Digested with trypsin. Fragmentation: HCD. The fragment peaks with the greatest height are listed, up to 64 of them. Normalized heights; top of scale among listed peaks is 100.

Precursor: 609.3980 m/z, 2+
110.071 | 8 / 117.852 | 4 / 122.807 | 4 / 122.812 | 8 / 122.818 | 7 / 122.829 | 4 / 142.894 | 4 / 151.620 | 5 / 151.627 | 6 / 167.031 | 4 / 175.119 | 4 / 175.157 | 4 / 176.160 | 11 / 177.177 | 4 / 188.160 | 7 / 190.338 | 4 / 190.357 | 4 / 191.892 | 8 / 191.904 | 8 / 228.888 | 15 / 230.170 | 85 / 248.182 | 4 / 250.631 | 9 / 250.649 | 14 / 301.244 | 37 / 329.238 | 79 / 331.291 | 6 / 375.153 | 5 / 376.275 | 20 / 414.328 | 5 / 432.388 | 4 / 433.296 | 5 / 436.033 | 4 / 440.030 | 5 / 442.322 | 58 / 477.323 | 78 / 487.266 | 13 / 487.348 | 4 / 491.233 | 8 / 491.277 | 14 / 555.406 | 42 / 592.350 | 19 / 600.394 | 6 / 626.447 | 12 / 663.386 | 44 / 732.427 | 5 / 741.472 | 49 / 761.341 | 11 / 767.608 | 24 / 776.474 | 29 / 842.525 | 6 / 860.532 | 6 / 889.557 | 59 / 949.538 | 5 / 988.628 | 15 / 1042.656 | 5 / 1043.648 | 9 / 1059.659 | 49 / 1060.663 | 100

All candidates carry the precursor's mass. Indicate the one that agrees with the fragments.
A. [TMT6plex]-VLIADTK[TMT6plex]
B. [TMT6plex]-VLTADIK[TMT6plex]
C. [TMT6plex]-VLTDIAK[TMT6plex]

A
Matched b and y ions stand at 12 for A, 6 for B and 6 for C.

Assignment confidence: 0.99
Marked peaks: whole tag 230.170 | a1 301.244 | b1 329.238 | y1 376.275 | a2 414.328 | b2 442.322 | y2 477.323 | b3 555.406 | y3 592.350 | p-H2O^2 600.394 | b4 626.447 | y4 663.386 | b5 741.472 | y5 776.474 | b6 842.525 | y6 889.557